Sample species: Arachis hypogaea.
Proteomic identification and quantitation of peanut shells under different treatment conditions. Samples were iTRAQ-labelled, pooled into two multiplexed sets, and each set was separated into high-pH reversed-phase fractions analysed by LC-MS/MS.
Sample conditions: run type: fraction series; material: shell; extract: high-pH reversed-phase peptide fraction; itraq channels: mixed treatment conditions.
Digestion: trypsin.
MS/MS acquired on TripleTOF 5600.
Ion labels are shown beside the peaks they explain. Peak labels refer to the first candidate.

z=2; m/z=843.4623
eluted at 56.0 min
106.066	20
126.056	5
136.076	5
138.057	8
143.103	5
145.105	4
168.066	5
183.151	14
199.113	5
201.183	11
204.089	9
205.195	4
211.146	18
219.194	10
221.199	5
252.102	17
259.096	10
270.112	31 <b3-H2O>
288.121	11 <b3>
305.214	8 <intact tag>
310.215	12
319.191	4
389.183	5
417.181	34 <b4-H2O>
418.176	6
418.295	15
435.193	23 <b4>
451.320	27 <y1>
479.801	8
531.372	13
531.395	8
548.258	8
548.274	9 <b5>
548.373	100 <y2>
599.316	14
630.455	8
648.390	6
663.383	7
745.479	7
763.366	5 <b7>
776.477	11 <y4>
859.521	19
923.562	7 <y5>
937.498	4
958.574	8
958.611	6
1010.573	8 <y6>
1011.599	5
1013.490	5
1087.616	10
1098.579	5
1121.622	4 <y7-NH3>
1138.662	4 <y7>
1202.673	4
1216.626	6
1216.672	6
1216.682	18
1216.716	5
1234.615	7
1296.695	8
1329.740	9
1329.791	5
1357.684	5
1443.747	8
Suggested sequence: (+42.01)-ASSFIQSFIDPK(+304.21)
Estimated confidence: 0.99
Modified residues: acetylation on the N-terminus and an iTRAQ 8-plex tag on K12; Elemental formula: C71[13C]7H120N17[15N]O23; Theoretical neutral mass: 1684.8979 Da; Bonds covered: 8 of 11; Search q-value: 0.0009; Order taken from the database: A1-S3, I9-D10